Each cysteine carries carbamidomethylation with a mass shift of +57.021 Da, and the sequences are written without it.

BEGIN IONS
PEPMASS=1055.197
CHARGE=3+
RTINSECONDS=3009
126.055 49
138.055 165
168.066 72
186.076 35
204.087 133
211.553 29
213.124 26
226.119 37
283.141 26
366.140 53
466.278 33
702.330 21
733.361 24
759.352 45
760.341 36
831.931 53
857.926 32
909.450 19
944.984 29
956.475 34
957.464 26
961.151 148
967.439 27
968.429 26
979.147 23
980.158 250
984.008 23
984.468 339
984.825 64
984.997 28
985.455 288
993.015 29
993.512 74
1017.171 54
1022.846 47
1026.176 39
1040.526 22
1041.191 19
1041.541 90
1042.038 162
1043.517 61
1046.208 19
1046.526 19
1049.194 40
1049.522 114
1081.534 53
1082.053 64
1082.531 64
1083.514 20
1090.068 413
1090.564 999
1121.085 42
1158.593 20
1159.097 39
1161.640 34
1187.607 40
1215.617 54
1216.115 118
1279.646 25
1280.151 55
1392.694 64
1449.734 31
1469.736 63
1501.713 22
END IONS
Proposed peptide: PQGPPQQGGHPPPPQ(+0.98)GRPQGPPQQGGHPRPP (confidence 95%)
Explained intensity: 60%
Bond coverage: 16 of 30
Protein match: Salivary acidic proline-rich phosphoprotein 1/2 (PRH1, P02810)
Protein positions: 91-121
Organism: Homo sapiens
Neutral mass: 3162.569 Da
Residues whose order the peaks leave open: P5-Q6, P14-Q15, G16-R17, P18-H27, P28-R29
Identified fragments: 213.124 = y(2); 226.119 = b(2); 283.141 = b(3); 466.278 = y(4); 733.361 = b(7); 831.931 = y(16)++; 857.926 = b(17)++; 944.984 = y(18)++; 956.475 = y(9)-NH3; 961.151 = y(28)+++; 967.439 = b(10)-NH3; 980.158 = y(29)+++; 984.468 = b(10); 984.997 = y(19)-NH3++; 993.512 = y(19)++; 1022.846 = y(30)+++; 1042.038 = y(20)++; 1049.194 = prec-H2O+++; 1049.522 = prec-NH3+++; 1081.534 = b(11); 1082.053 = y(21)-NH3++; 1082.531 = b(11) M+1; 1090.564 = y(21)++; 1159.097 = y(22)++; 1187.607 = y(23)++; 1216.115 = y(24)++; 1280.151 = y(25)++; 1392.694 = y(27)++; 1449.734 = y(14); 1469.736 = y(29)++; 1501.713 = b(15)

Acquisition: The sample was prepared from Homo sapiens. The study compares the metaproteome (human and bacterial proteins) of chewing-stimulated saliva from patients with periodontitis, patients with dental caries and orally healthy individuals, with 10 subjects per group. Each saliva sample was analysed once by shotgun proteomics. Conditions of this sample: material: stimulated saliva; extract: LysC and trypsin digest; method: nano-LC C18 reversed phase, Q Exactive HF, top12 DDA HCD. Note that fragmentation was by HCD.